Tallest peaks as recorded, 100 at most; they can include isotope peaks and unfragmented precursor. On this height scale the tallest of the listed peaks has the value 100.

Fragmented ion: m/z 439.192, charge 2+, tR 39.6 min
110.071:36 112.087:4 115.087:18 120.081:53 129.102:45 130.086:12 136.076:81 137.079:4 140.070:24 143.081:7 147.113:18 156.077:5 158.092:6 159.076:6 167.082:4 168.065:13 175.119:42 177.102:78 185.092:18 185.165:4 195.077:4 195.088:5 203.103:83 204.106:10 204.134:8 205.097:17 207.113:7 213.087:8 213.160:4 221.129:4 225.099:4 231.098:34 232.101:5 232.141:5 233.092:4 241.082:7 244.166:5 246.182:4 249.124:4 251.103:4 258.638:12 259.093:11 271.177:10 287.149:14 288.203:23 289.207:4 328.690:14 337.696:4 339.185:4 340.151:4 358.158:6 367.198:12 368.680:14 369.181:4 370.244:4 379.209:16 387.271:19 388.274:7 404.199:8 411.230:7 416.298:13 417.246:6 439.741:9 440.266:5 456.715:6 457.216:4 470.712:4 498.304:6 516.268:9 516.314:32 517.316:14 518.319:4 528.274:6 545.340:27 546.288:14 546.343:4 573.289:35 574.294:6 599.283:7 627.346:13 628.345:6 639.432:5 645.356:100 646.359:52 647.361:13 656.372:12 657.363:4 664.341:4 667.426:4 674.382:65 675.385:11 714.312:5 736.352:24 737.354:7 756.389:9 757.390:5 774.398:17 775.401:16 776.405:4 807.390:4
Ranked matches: {"YDTMYGK": "probable, 90%"}
Mods: none
Formula: C39H56N8O13S
Explained intensity: 13%
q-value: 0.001
Order not fixed by the main ion series: T3-M4
Assigned peaks:
y1-H2O: 129.102
y1-NH3: 130.086
immonium Y: 136.076
immonium Y iso1: 137.079
y1: 147.113
y2: 204.134
a2: 251.103
y3: 367.198
y5: 599.283
y6: 714.312
Another precursor seems to contribute: TEEEVLR/2 at m/z 438.23, with y1 175.119, b2 231.098, y2 288.203, y3 387.271, y4 516.314, y5 645.356, y6 774.398

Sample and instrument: Peptides were produced with trypsin as the protease. Run on Orbitrap Exploris 480, fragmented with HCD.